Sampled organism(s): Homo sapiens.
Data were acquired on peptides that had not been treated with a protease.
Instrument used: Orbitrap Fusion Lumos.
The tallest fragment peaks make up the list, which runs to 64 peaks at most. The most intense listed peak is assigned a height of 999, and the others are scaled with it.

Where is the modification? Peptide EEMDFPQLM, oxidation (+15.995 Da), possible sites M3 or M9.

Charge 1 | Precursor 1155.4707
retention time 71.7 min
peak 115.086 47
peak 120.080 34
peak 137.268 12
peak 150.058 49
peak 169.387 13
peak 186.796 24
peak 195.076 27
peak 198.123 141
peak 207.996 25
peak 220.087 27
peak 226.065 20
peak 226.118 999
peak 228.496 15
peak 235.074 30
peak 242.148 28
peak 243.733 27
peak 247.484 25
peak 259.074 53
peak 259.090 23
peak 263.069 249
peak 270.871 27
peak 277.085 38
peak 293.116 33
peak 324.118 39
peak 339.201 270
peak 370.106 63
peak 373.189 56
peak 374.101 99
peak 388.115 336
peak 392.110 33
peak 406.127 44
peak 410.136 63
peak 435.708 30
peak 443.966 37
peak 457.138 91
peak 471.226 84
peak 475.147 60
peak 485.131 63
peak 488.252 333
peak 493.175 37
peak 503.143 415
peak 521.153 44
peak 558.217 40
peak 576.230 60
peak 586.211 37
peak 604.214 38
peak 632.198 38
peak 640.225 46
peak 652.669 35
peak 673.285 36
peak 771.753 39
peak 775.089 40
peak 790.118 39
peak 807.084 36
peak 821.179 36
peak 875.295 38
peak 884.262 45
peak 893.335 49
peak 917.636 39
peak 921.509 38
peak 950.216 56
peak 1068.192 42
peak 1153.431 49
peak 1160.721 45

The modification lies on M3, hence EEM[Oxidation]DFPQLM. What is seen for y1 at 150.058, y4 at 488.252 and b7 at 893.335 fits M3 and does not fit M9.

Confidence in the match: 99%
Fragment matches:
120.080 → F immonium
150.058 → y1
259.090 → b2
339.201 → internal PQL
373.189 → y3-H2O
374.101 → internal EM[Oxidation]D-H2O
392.110 → internal EM[Oxidation]D
406.127 → b3
410.136 → internal M[Oxidation]DF
471.226 → y4-NH3
488.252 → y4
503.143 → b4-H2O
521.153 → b4
893.335 → b7